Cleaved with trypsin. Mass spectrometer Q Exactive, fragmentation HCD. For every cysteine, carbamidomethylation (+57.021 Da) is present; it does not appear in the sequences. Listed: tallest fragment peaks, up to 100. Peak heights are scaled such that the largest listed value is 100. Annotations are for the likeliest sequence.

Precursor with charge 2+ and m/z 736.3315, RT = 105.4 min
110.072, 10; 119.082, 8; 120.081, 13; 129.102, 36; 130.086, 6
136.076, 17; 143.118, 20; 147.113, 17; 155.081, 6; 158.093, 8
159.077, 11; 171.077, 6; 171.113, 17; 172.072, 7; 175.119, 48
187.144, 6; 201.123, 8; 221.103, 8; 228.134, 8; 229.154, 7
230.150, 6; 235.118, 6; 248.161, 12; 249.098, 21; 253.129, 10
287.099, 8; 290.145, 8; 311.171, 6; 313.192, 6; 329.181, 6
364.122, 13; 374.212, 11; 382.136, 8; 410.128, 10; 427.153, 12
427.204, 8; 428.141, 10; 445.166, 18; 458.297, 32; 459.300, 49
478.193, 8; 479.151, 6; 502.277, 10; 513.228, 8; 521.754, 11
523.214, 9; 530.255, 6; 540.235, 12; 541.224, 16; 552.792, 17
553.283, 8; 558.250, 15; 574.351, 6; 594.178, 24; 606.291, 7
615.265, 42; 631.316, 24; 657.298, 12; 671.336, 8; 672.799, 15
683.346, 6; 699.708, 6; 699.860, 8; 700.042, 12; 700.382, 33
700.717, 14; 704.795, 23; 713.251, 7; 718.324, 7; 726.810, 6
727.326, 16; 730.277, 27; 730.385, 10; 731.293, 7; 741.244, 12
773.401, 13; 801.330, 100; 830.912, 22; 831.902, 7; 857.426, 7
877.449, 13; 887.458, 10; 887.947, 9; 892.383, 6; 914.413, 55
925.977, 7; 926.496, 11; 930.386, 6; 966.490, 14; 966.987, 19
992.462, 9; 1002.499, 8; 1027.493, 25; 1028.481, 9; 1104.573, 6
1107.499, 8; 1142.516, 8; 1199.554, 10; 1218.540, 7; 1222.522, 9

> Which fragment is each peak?
m/z 110.072: imm. H
m/z 158.093: y1-NH3
m/z 159.077: b2
m/z 175.119: y1
m/z 287.099: int NGD
m/z 290.145: y2
m/z 427.153: b5-H2O
m/z 427.204: y3
m/z 428.141: b5-NH3
m/z 445.166: b5
m/z 530.255: a6
m/z 540.235: b6-H2O
m/z 541.224: b6-NH3
m/z 558.250: b6
m/z 615.265: y5
m/z 657.298: y12²⁺
m/z 671.336: b7
m/z 727.326: precursor-H2O²⁺
m/z 801.330: y7
m/z 914.413: b10
m/z 1027.493: y9
m/z 1142.516: y10
m/z 1199.554: y11

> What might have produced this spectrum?
TGNGDLIADGMHDR 0.99

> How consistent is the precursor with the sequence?
Referenced to the computed m/z of 736.3333, the error is -2.5 ppm.